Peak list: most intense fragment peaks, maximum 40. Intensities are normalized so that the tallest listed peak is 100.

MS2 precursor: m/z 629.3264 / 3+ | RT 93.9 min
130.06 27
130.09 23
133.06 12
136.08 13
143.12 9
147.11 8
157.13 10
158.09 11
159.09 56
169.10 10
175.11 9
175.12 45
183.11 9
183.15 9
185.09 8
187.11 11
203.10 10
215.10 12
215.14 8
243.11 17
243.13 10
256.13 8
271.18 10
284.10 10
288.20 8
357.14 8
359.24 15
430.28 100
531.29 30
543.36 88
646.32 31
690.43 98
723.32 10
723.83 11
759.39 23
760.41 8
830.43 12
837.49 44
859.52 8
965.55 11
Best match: VDGTTFWNQFFIAALR
Reliability: firm, 99%
Modifications: none
Elemental formula: C90H128N22O23
Theoretical neutral mass: 1884.9523 Da
Mass error: +2.7 ppm
Share of listed intensity explained: 62%
Cleavages seen: 9 of 15
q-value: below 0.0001
Residues the ladder does not order: V1-D2, G3-N8
Annotated peaks:
158.09,y1-NH3
159.09,Imm-W
175.11,int. TT-CO
175.12,y1
185.09,int. TT-H2O
187.11,a2
203.10,int. TT
215.10,b2
271.18,y2-NH3
288.20,y2
359.24,y3
430.28,y4
543.36,y5
690.43,y6
837.49,y7
965.55,y8

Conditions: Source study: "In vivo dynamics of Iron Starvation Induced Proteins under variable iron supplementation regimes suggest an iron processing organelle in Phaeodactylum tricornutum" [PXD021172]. Taxon: Phaeodactylum tricornutum. Digestion protease: trypsin. Recorded on Q Exactive Plus.